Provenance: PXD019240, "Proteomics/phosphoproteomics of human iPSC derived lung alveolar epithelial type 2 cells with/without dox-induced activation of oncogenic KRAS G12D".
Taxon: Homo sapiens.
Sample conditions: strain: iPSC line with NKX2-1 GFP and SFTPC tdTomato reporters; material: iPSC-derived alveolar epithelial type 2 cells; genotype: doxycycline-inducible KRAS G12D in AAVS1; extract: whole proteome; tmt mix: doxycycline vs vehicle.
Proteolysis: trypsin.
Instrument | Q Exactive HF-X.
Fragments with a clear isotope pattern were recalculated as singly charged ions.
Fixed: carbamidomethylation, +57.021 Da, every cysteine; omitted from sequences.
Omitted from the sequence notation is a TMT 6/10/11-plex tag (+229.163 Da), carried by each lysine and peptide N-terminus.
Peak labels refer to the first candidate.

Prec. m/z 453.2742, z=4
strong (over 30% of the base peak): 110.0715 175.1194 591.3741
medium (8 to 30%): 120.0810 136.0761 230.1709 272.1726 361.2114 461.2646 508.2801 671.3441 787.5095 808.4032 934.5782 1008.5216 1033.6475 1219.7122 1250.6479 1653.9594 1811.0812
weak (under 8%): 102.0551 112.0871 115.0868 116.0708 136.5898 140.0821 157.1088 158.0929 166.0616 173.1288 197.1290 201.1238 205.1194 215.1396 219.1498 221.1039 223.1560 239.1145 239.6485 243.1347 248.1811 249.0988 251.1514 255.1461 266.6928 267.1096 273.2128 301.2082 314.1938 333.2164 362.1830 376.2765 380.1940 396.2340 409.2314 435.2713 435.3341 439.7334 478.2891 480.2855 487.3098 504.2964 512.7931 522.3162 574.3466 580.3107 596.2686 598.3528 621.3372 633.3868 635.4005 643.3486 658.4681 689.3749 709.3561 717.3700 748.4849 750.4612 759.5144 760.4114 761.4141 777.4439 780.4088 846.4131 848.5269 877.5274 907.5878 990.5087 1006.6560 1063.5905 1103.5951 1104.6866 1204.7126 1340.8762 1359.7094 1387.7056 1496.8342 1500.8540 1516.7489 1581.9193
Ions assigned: 175.1194: y(1), 478.2891: y(3), 239.6485: y(3)++, 591.3741: y(4), 777.4439: y(6), 301.2082: b(1), 658.4681: b(2), 787.5095: b(3), 934.5782: b(4), 1033.6475: b(5), 1104.6866: b(6), 1219.7122: b(7), 157.1088: y(1)-H2O, 158.0929: y(1)-NH3, 314.1938: y(2)-NH3, 461.2646: y(3)-NH3, 574.3466: y(4)-NH3, 689.3749: y(5)-NH3, 760.4114: y(6)-NH3, 273.2128: a(1), 759.5144: a(3), 102.0551: imm E, 112.0871: imm R-NH3, 120.0810: imm F, 230.1709: whole tag
Likeliest peptide: AKEFVADIFRR
Est. probability: 99%
PTMs: only the fixed ones; Chemical formula: C78[13C]8H138N20[15N]2O20; Mass error: +0.6 ppm; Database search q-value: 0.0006; Measured neutral mass: 1809.068 Da; Stretches of unproven order: F9-R10